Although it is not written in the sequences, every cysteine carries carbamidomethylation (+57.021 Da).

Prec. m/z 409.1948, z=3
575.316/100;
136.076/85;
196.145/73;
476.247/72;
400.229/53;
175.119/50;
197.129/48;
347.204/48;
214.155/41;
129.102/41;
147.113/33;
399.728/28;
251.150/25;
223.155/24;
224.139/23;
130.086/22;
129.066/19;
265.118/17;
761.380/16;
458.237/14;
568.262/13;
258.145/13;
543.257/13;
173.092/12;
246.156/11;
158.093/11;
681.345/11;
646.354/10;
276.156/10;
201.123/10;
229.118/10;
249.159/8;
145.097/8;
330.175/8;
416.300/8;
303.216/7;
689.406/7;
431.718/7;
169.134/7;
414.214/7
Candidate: YEATDDDIKR, probability 99%
Intensity explained: 22% | Bond coverage: 6 of 9 | Source protein: DnaJ homolog subfamily C member 2 (101746621, H6VTR3) | Organism: Bombyx mori | Precursor neutral mass: 1224.563 Da | Stretches of unproven order: Y1-A3
Fragment annotation: Imm-Y = 136.076, y1-NH3+ = 158.093, y1+ = 175.119, a2+ = 265.118, y2+ = 303.216, y3+ = 416.300, y7++ = 431.718, y8-H2O++ = 458.237, y5+ = 646.354, y6+ = 761.380

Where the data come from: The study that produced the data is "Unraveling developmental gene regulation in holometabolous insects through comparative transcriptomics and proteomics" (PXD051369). Organism: Bombyx mori. Recorded for this sample: material: whole animal; time: egg, freshly laid (white); stage: egg. The digestion used trypsin. Data were collected with HCD fragmentation on Orbitrap Exploris 480.